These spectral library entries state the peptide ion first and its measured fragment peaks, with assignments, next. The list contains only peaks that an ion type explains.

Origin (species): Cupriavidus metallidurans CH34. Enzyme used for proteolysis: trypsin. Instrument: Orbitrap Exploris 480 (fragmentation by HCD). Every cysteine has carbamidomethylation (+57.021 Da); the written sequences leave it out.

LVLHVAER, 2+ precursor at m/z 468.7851
102.055	12	immonium E
110.071	70	immonium H
158.093	9	y1-NH3
175.119	53	y1
185.165	89	a2
209.140	9	internal-HV-CO
213.160	50	b2
223.155	12	internal-LH-CO
237.135	11	internal-HV
251.150	29	internal-LH
306.167	100	y5++
350.218	16	internal-VLH
362.709	37	y6++
375.198	41	y3
412.243	8	y7++
474.268	87	y4
611.326	82	y5
724.409	90	y6
Probability: 0.99

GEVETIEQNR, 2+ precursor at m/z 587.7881
159.076	49	a2
175.119	24	y1
187.071	84	b2
286.141	18	b3
289.159	10	y2
417.222	22	y3
546.262	65	y4
659.351	42	y5
760.394	100	y6
871.423	23	y7-H2O
889.439	79	y7
988.510	30	y8
Probability: 0.99

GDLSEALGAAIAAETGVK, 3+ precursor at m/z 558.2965
173.056	9	b2
242.148	11	internal-ALG
286.143	11	b3
288.118	21	internal-SEA
404.252	33	y4
533.295	20	y5
604.331	41	y6
657.356	9	y7-H2O
675.366	100	y7
788.445	26	y8
814.380	10	b9
859.488	11	y9
987.540	24	y11
Probability: 0.99

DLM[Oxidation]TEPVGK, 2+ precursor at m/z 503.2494
129.102	12	y1-H2O
130.086	4	y1-NH3
147.113	7	y1
169.134	9	internal-PV-CO
186.123	6	y2-H2O
197.128	6	internal-PV
201.123	100	a2
204.134	37	y2
213.087	3	internal-TE-H2O
229.118	16	b2
231.099	3	internal-TE
249.091	9	internal-M[Oxidation]T
254.149	4	internal-PVG
261.125	2	internal-LM[Oxidation]
303.201	5	y3
306.672	3	y6-H2O++
310.140	2	internal-TEP-H2O
312.155	5	b3-CH4SO
328.151	2	internal-TEP
357.196	5	y7-CH4SO++
358.144	2	b3-H2O
360.122	3	internal-M[Oxidation]TE-H2O
376.155	6	b3
378.136	5	internal-M[Oxidation]TE
380.188	4	y7-H2O++
382.246	5	y4-H2O
389.195	2	y7++
400.255	66	y4
459.192	2	b4-H2O
471.251	2	prec-CH4SO++
511.288	8	y5-H2O
529.298	8	y5
612.333	3	y6-H2O
630.346	22	y6
713.382	18	y7-CH4SO
759.367	4	y7-H2O
777.381	14	y7
Probability: 0.99

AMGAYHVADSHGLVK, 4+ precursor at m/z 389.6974
175.090	100	a2
203.085	14	b2
246.181	27	y2
277.176	14	y5++
282.118	8	internal-SHG
320.693	23	y6++
354.862	14	y10+++
359.266	8	y3
395.207	18	internal-SHGL
400.201	9	internal-YHV
401.194	28	b8++
413.726	10	y8++
416.287	31	y4
423.198	9	internal-HVAD
429.188	23	internal-GAYH
451.902	8	y13+++
463.259	10	y9++
640.379	13	y6
755.411	8	y7
826.439	33	y8
925.515	13	y9
Probability: 0.99